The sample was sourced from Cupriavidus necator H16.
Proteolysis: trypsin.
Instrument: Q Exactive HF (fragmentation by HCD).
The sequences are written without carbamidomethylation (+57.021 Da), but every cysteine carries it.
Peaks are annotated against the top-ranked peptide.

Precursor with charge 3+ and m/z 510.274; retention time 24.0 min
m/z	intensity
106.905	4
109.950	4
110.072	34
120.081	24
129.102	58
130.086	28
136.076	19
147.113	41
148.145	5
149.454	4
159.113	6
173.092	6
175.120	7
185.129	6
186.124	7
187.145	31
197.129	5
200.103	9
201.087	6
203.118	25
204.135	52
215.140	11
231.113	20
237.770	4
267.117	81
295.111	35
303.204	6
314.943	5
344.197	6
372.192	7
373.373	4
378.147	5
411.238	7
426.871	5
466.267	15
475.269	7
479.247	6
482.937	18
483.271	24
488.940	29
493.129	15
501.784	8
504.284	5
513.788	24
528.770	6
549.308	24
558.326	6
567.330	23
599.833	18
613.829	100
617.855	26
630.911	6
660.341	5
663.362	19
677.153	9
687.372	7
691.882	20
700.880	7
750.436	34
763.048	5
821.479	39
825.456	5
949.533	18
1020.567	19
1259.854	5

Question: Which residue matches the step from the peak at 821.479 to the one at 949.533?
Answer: Delta = 128.054; match: glutamine (Q) (residue mass 128.059).

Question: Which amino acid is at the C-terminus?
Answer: K, lysine.

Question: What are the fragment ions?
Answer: 267.117 a2, 129.102 y1-H2O, 147.113 y1, 821.479 y8, 295.111 b2, 110.072 imm(H), 750.436 y7, 488.940 p-CH4SO+++, 130.086 y1-NH3, 617.855 y12++, 120.081 imm(F), 567.330 y11++, 231.113 b2-CH4SO, 1020.567 y10, 949.533 y9, 475.269 y9++, 411.238 y8++, 378.147 b3-H2O

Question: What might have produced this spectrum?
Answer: {"M[+15.9949]FTIAQAGVRPGHK": "confident, 98%"}

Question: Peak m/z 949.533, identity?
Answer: What appears at m/z 949.533 is y9, namely the last 9 residues (QAGVRPGHK), charge 1+.

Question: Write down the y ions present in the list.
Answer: y1, y7, y8, y9, y10, y11 and y12.

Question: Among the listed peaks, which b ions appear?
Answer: b2.